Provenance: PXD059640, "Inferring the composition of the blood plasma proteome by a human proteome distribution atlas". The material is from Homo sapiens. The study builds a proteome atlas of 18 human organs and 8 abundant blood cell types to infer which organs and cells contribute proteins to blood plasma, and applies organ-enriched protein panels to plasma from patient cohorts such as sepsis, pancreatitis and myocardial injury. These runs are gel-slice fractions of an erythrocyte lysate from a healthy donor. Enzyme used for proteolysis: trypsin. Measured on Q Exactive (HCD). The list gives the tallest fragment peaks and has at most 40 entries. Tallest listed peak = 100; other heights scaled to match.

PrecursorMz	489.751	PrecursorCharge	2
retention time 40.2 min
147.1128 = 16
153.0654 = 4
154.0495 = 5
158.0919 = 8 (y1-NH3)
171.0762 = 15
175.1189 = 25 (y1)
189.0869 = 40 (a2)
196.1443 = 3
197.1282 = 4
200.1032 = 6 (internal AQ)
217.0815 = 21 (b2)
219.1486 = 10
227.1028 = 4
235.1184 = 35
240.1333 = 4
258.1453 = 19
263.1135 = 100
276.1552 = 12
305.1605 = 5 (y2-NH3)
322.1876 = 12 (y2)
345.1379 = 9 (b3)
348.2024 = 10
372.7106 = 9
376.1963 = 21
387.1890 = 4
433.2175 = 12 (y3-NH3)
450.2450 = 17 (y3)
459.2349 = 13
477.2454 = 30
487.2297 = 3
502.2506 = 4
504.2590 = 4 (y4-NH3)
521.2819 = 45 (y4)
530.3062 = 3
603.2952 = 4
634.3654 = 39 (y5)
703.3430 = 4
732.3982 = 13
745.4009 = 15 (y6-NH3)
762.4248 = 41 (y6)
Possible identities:
1. SEQLAQFR | good, 90%
Mods: none | Elemental formula: C42H67N13O14 | Calculated monoisotopic mass: 977.4930 Da | Bond coverage: 6 of 7 | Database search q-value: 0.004 | Neutral mass: 977.487 Da | Order not fixed by the main ion series: S1-E2